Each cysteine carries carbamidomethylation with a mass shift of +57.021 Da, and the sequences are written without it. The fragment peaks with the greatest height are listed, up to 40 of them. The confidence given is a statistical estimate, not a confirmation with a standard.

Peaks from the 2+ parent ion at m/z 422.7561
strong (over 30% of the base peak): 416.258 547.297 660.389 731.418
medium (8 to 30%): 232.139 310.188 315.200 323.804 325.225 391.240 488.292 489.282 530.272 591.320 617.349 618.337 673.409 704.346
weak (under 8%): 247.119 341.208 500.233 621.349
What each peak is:
- 232.139: y2 +GR
- 416.258: y4 +IA
- 547.297: y5 +M
- 731.418: y7 +AL
- 530.272: y5-NH3
Matches: {"LALMIAGR": "secure"}
Calculated mass: 843.5000 Da; Explained intensity: 52%; Cleavages seen: 4 of 7; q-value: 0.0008; Protein match: DNA-directed DNA polymerase (CCNA_03867, A0A0H3CCP5); Species: Caulobacter vibrioides; Observed mass: 843.498 Da; Residues whose order the peaks leave open: A2-L3, I5-A6, G7-R8

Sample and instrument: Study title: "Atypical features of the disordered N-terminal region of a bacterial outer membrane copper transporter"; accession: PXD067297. The sample is from Caulobacter vibrioides NA1000. Sample details: strain: NA1000; medium: PYE. Digestion of the proteins employed trypsin. Data acquired on timsTOF Pro.